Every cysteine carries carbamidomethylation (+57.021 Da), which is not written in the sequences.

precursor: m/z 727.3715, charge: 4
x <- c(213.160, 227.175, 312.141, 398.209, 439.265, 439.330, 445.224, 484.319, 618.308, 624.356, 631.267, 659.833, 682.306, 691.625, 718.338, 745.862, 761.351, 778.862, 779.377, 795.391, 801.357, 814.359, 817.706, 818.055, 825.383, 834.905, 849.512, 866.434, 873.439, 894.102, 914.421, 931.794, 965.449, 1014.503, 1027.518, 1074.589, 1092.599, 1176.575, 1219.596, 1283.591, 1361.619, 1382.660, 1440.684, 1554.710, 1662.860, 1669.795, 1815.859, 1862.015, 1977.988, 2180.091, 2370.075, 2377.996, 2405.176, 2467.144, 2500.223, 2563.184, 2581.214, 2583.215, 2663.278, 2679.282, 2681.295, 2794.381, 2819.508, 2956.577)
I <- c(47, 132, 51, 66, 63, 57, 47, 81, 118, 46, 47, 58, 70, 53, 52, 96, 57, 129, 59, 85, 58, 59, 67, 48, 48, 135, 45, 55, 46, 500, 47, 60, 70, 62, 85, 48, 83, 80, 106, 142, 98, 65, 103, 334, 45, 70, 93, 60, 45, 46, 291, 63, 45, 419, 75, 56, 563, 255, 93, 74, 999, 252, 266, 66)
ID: ILVLVSHSQDFLN(+0.98)GVCTNIIHM(+15.99)HNK
Match confidence: 0.90
Chemical formula: C127H204N36O38S2 | Theoretical neutral mass: 2905.4579 Da | Mass error: -0.3 ppm | Intensity explained: 36% | Bonds covered: 14 of 24 | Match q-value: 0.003 | Protein: ATP-binding cassette sub-family F member 2 (Abcf2, Q99LE6) | Observed mass: 2905.457 Da
Marked peaks: 2581.214 y22 | 894.102 y23^3 | 1554.710 y13 | 1283.591 y10 | 227.175 b2 | 618.308 y5-CH4SO | 1219.596 y10-CH4SO | 2663.278 y23-NH3 | 795.391 y6 | 1092.599 b10 | 965.449 y16^2 | 682.306 y5 | 398.209 y3 | 1382.660 y11 | 931.794 y24^3 | 439.330 b4 | 761.351 y19^3 | 2563.184 y22-H2O | 1074.589 b10-H2O | 849.512 b8

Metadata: Organism: Mus musculus. Sample conditions: treatment: proximity-dependent biotinylation of Lima1 interactors; extract: anti-biotin antibody enrichment of biotinylated peptides. Digestion of the proteins employed trypsin. Which instrument? timsTOF Pro. Peaks come from MaxQuant's processed lists, in which most multiply charged fragments are given as 1+.